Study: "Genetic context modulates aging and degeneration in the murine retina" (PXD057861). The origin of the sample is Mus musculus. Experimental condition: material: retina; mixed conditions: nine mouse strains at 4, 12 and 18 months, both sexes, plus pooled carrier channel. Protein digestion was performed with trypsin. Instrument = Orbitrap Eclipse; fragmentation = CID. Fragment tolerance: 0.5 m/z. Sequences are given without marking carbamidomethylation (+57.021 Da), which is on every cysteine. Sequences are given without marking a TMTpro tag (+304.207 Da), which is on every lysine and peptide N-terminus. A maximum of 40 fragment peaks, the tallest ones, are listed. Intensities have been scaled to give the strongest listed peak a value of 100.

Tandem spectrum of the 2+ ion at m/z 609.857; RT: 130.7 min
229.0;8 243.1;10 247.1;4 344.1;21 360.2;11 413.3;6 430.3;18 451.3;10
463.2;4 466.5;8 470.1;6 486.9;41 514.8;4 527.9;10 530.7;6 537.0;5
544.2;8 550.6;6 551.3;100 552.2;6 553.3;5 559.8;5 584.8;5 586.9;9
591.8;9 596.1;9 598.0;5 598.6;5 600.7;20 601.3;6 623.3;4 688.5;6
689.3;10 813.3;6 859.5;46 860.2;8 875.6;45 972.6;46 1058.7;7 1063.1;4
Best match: TPWGIIEV 0.95
Elemental formula: C52[13C]7H92N10[15N]2O15 | Backbone bonds with an ion: 4 of 7 | Organism: Mus musculus | Observed mass: 1217.699 Da
Ions assigned:
972.6	b6
859.5	b5
600.7	precursor-H2O++
360.2	y3
689.3	b3
813.3	y7
247.1	y2